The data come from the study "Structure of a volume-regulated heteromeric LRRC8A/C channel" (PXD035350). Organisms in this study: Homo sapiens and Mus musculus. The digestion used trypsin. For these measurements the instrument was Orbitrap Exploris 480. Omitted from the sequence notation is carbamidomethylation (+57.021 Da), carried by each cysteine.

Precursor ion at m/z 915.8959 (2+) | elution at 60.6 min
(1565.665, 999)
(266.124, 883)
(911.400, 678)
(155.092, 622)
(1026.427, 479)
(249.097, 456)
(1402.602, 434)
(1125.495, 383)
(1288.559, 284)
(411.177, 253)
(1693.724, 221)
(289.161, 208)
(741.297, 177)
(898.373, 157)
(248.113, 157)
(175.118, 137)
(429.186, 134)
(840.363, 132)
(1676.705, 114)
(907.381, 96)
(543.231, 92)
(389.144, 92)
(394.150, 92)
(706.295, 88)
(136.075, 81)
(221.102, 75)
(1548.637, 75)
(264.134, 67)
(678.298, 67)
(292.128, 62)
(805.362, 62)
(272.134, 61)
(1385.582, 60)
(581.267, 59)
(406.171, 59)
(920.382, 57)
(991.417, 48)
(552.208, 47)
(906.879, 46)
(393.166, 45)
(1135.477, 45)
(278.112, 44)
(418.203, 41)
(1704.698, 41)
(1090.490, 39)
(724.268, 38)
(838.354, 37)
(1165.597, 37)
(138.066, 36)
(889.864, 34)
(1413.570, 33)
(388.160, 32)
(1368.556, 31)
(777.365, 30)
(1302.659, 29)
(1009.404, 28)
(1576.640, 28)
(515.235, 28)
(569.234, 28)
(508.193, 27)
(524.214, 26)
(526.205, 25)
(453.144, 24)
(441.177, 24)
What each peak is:
ion	m/z
y1 +R	175.118
y2 +N	289.161
y3 +E	418.203
y4 +Y	581.267
y5 +C	741.297
y6 +V	840.363
y7 +A	911.400
y8 +D	1026.427
y9 +V	1125.495
y10 +Y	1288.559
y11 +N	1402.602
y12 +Y	1565.665
y13 +Q	1693.724
b2 +HQ	266.124
b3 +Y	429.186
b4 +N	543.231
b5 +Y	706.295
b6 +V	805.362
b7 +D	920.382
b8 +A	991.417
b9 +V	1090.490
y2-NH3	272.134
y5-NH3	724.268
y8-NH3	1009.404
y11-NH3	1385.582
y12-NH3	1548.637
y13-NH3	1676.705
y13-H2O++	838.354
b2-H2O	248.113
b2-NH3	249.097
b3-H2O	411.177
b4-NH3	526.205
a4	515.235
a5	678.298
a6	777.365
precursor-NH3++	907.381
int. QY-CO	264.134
int. YN	278.112
int. QY	292.128
int. QYN	406.171
int. YNY	441.177
int. CYE	453.144
int. VCYE	552.208
int. QYNY	569.234
Y immonium	136.075
Best hit: HQYNYVDAVCYENR
Probability: 0.99
Modifications: only the fixed ones; Precursor mass error: -1.0 ppm; Explained intensity: 83%; Backbone bonds with an ion: 13 of 13; Order not fixed by the main ion series: none